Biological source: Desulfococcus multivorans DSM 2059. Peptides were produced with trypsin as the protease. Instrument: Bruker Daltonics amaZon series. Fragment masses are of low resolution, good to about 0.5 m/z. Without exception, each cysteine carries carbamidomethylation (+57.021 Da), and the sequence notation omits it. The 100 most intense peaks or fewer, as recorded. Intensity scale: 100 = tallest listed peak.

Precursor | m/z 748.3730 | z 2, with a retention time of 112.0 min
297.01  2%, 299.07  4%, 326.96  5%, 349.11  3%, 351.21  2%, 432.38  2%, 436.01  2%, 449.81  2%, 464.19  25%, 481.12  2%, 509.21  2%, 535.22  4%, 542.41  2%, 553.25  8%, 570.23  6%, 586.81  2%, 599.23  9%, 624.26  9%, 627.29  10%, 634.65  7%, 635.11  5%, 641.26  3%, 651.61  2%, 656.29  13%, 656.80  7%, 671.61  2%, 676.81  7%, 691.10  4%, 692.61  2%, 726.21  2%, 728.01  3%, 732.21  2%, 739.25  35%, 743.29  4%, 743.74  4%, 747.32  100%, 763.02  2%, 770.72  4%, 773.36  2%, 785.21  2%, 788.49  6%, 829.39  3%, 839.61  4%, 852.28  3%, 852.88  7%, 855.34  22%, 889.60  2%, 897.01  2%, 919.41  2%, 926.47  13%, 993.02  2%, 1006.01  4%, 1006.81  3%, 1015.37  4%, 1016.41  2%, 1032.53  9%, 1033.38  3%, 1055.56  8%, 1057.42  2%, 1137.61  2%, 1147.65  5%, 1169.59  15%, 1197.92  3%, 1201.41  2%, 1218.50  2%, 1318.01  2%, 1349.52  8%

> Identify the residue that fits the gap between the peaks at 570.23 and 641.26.
Delta = 71.03; match: alanine (A) (residue mass 71.04).

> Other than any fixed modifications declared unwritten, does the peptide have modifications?
None.

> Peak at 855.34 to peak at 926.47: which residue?
That is a gap of 71.13, so it matches alanine (A) (residue mass 71.04).

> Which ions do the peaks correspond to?
349.11  y3 +AMK
464.19  y4 +D
627.29  y5 +Y
855.34  y7 +DL
926.47  y8 +A
1055.56  y9 +E
1169.59  y10 +N
635.11  y11^2 +V
326.96  b4
570.23  b6 +NE
641.26  b7 +A
1032.53  b10 +DLY
1147.65  b11 +D
1218.50  b12 +A
1349.52  b13 +M
553.25  b6-NH3
624.26  b7-NH3
852.28  b9-NH3
1015.37  b10-NH3
1201.41  b12-NH3
299.07  a4
542.41  a6
739.25  precursor-H2O^2
1016.41  b10-NH3 iso1
1033.38  b10 iso1

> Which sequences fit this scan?
GGIVNEADLYDAMK - 0.99